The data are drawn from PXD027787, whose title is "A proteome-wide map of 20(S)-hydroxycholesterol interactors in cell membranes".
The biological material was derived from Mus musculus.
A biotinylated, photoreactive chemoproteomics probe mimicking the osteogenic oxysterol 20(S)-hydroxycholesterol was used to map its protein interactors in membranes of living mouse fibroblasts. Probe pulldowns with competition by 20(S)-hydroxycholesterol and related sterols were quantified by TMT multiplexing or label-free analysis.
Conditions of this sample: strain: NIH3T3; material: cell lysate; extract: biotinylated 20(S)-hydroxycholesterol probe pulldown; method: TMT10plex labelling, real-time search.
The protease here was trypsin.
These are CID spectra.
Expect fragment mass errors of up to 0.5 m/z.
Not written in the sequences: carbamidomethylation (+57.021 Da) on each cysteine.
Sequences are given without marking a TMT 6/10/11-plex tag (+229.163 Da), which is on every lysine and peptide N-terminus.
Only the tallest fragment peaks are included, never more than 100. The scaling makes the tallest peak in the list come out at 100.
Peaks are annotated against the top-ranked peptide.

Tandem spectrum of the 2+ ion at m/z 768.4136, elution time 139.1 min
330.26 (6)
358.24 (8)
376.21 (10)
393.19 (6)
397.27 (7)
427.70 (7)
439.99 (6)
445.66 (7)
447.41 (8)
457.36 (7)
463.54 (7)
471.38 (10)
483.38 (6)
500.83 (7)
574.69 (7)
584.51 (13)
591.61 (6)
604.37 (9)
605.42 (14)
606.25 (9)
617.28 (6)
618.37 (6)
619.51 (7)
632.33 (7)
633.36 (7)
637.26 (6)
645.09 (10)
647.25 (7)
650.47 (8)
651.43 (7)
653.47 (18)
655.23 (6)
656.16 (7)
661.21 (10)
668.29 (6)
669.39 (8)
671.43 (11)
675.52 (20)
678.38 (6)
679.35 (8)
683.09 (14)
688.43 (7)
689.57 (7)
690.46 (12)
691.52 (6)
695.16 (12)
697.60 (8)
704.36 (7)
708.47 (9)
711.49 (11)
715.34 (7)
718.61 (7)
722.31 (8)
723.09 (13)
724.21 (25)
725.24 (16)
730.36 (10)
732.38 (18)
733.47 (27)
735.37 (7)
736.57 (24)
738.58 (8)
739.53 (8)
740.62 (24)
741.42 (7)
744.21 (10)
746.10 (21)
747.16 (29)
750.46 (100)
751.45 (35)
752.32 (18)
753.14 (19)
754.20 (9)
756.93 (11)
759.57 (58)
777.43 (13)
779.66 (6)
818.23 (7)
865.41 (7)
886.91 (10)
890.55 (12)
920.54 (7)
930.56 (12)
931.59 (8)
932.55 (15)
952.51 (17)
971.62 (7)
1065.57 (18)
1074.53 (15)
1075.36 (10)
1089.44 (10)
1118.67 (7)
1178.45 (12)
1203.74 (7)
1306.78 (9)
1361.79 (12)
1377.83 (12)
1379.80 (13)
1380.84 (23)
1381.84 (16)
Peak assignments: p-H2O++ 759.57, y9+ 1065.57, b5-H2O+ 653.47, y8+ 952.51, b4+ 584.51, b7+ 930.56, b11+ 1361.79, y10+ 1178.45, b5+ 671.43, b3+ 471.38, b2+ 358.24, b7+ iso1 931.59, y7+ 865.41, b9+ 1203.74, a2+ 330.26
Putative IDs: {"GALLSVCWSTGR": 0.90}
Backbone bonds with an ion: 7 of 11; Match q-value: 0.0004; Species: Mus musculus; Observed mass: 1534.813 Da